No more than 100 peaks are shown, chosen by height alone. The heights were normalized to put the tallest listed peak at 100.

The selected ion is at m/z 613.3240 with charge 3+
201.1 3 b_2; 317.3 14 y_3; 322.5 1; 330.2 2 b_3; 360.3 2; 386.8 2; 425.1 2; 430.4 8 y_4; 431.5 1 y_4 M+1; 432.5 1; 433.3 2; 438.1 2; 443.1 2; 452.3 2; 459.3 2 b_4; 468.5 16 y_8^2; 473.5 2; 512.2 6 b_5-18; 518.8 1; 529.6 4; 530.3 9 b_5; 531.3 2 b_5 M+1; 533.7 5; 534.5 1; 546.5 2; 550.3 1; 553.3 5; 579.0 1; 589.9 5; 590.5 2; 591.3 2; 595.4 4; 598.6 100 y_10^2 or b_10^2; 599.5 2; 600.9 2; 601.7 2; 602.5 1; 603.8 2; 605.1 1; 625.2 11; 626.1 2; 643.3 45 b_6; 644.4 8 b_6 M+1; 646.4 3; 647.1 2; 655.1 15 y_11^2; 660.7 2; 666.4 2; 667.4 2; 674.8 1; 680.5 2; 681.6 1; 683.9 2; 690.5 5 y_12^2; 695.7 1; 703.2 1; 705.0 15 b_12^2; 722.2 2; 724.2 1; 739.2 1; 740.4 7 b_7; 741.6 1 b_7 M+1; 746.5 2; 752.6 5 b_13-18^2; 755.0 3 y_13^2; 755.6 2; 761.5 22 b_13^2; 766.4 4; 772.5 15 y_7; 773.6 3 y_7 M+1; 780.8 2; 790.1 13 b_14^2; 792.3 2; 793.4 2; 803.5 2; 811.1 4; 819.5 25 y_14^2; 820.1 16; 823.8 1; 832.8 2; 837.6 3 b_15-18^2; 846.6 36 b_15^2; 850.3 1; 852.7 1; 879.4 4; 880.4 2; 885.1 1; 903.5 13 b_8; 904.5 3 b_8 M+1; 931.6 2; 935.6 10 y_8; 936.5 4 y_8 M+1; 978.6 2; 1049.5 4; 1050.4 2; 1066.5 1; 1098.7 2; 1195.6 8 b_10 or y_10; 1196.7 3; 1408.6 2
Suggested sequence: SIEEALPYYENVLGLK, probability 0.95
Chemical formula: C85H132N18O27
Calculated monoisotopic mass: 1836.9509 Da
Mass error: -0.4 ppm
Explained intensity: 72%
Bonds covered: 12 of 15
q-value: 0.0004
Source protein: Lactoylglutathione lyase and-like protein (mce, A0A0P0ES94)
Species: Bacteroides thetaiotaomicron
Order not fixed by the main ion series: S1-I2, E10-V12

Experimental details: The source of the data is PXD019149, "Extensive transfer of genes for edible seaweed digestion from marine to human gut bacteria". Source organism: Bacteroides thetaiotaomicron. Experimental condition: strain: 3731. The protease used was trypsin. The instrument was LTQ Orbitrap Classic, and the fragmentation method was CID. Fragment tolerance: 0.5 m/z.